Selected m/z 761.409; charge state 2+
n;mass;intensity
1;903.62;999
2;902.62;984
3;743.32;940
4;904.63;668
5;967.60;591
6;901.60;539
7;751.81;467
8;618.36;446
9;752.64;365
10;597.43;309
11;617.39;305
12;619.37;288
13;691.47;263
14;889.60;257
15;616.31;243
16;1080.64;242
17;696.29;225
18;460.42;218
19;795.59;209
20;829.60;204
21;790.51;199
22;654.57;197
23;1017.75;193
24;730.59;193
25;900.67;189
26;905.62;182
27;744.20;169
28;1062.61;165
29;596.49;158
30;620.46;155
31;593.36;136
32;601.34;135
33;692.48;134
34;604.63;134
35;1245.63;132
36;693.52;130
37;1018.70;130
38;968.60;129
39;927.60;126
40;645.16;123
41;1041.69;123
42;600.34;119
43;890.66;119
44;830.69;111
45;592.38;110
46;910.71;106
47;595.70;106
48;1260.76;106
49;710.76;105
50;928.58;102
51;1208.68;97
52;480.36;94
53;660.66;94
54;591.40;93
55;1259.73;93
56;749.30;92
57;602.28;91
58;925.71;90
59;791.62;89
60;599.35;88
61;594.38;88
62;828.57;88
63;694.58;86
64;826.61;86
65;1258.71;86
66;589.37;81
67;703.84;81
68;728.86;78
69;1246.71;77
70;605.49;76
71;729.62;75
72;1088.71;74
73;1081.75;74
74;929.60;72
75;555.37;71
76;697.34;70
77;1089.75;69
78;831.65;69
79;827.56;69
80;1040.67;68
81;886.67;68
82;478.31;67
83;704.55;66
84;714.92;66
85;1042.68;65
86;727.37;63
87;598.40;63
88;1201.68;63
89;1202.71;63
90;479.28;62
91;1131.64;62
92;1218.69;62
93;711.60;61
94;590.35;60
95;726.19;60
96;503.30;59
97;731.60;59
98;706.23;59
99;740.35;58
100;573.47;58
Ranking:
  DVVQLGDVVHGVER (confidence 90%)
Matched intensity: 17%; Bond coverage: 10 of 13; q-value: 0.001; Protein match: NAD-dependent protein deacetylase sirtuin-3 (Sirt3, Q8R104); Residues: 294-307; Order taken from the database: D1-V2, G11-V12, E13-R14
Fragment ions: [(460.42, "y4"), (597.43, "y5"), (795.59, "y7"), (910.71, "y8"), (967.60, "y9"), (1080.64, "y10"), (1208.68, "y11"), (654.57, "y12++"), (555.37, "b5"), (727.37, "b7"), (826.61, "b8"), (925.71, "b9"), (1062.61, "b10"), (1218.69, "b12"), (1201.68, "b12-NH3"), (598.40, "y5 isotope"), (968.60, "y9 isotope"), (1081.75, "y10 isotope")]

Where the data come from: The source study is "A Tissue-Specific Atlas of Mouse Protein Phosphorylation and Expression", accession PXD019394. The sample derives from Mus musculus. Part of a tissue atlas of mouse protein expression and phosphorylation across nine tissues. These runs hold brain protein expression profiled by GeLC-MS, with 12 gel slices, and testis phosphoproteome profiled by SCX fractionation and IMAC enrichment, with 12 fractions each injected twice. Sample details: run type: fraction series; material: brain; extract: whole proteome, in-gel tryptic digest; fraction: 10. Digestion protease: trypsin. Instrument used: LTQ Orbitrap. Fragmentation used: CID. Fragments were measured at unit resolution, so match them within 0.5 m/z.